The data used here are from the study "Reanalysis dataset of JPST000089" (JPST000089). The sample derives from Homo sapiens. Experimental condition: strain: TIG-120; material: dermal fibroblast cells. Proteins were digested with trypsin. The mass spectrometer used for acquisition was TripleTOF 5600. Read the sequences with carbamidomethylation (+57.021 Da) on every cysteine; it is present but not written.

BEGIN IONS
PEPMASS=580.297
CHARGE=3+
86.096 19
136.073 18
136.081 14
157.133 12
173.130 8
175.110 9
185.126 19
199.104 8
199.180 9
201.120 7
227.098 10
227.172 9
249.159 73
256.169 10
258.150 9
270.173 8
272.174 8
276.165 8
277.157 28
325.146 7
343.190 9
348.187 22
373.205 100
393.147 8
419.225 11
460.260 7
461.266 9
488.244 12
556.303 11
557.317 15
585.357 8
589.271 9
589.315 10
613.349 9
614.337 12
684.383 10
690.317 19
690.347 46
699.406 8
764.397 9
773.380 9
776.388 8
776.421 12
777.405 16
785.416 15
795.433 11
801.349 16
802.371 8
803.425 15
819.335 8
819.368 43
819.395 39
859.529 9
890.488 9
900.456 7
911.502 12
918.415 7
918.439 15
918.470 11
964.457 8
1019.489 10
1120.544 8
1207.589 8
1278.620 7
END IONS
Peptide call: YIAIASTTVETTDPEK (prob. 99%)
Calculated mass: 1737.8673 Da; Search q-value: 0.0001; Source protein: Rab GDP dissociation inhibitor alpha (GDI1, P31150); Precursor neutral mass: 1737.869 Da
Peaks accounted for:
m/z 86.096: immonium L/I
m/z 249.159: a2
m/z 277.157: b2
m/z 348.187: b3
m/z 373.205: y3
m/z 488.244: y4
m/z 690.317: y6
m/z 801.349: y7-H2O
m/z 803.425: b8-H2O
m/z 819.368: y7
m/z 918.439: y8
m/z 1019.489: y9
m/z 1120.544: y10
m/z 1207.589: y11
m/z 1278.620: y12